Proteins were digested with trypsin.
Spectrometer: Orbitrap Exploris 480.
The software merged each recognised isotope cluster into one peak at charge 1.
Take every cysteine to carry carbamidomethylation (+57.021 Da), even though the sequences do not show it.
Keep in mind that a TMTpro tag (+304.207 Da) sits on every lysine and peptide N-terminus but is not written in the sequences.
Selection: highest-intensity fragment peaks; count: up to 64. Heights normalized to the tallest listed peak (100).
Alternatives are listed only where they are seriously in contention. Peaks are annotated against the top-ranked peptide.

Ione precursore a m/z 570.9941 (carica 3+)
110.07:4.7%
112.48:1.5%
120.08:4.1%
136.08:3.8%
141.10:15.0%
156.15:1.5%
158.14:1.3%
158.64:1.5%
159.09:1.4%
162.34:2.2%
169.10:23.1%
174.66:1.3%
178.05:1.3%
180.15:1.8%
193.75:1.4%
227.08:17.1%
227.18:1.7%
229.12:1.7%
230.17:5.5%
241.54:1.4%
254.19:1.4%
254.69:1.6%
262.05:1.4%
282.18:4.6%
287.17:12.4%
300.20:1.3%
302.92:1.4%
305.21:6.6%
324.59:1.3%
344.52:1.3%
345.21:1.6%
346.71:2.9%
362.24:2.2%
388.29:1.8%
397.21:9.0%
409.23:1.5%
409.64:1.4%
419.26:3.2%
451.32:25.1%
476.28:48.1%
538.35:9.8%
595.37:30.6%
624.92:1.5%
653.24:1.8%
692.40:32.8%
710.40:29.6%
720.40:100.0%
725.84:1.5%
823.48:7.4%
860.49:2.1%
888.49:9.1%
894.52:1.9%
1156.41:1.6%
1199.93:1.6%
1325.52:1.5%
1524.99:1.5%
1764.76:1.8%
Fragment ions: 451.32 = y1 +K | 538.35 = y2 +S | 595.37 = y3 +G | 710.40 = y4 +D | 823.48 = y5 +L | 894.52 = y6 +A | 362.24 = b1 +G | 419.26 = b2 +G | 476.28 = b3 +G | 720.40 = b5 +PF | 888.49 = b7 +PA | 692.40 = a5 | 860.49 = a7 | 141.10 = internal PA-CO | 169.10 = internal PA | 229.12 = internal LD | 282.18 = internal PAL | 397.21 = internal PALD | 120.08 = imm. F | 305.21 = tag ion
What it could be: {"GGGPFPALDGSK": "99%"}
Molecular formula: C65[13C]14H125N15[15N]4O22; Intensity explained: 80%